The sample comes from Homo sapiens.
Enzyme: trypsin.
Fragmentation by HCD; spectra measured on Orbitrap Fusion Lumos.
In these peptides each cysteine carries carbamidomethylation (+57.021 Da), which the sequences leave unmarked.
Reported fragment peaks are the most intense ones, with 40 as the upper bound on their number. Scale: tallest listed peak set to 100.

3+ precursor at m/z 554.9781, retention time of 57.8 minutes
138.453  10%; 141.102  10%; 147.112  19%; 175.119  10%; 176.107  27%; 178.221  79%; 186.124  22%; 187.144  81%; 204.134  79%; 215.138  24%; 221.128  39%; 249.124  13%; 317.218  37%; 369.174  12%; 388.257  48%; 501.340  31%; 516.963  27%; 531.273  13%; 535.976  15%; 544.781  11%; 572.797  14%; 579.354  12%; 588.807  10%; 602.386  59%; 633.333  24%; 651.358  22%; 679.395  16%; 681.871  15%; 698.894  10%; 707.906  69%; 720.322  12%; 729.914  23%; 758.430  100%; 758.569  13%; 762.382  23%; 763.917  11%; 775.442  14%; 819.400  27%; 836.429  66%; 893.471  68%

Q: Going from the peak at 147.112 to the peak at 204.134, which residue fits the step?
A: The residue mass of glycine (G) is 57.021, which matches the gap of 57.022.

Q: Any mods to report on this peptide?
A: Yes. To report: a diglycine remnant of ubiquitin on K8.

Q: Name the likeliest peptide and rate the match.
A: FTLRDEGK[GG]TIAIGK 0.99

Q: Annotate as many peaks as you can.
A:
m/z 147.11: y1+
m/z 204.13: y2+
m/z 317.22: y3+
m/z 388.26: y4+
m/z 501.34: y5+
m/z 602.39: y6+
m/z 651.36: y11++
m/z 707.91: y12++
m/z 758.43: y13++
m/z 249.12: b2+
m/z 633.33: b5+
m/z 762.38: b6+
m/z 819.40: b7+
m/z 531.27: b8++
m/z 186.12: y2-H2O+
m/z 698.89: y12-H2O++
m/z 572.80: b9-H2O++
m/z 221.13: a2+
m/z 187.14: int. TL-CO
m/z 215.14: int. TL

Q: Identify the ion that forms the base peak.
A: m/z 758.430 = y13++; the last 13 residues (TLRDEGKTIAIGK), charge 2+.

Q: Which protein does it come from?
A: Eukaryotic peptide chain release factor GTP-binding subunit ERF3B (GSPT2, Q8IYD1), residues 606 to 619 (shared; other genes: 1).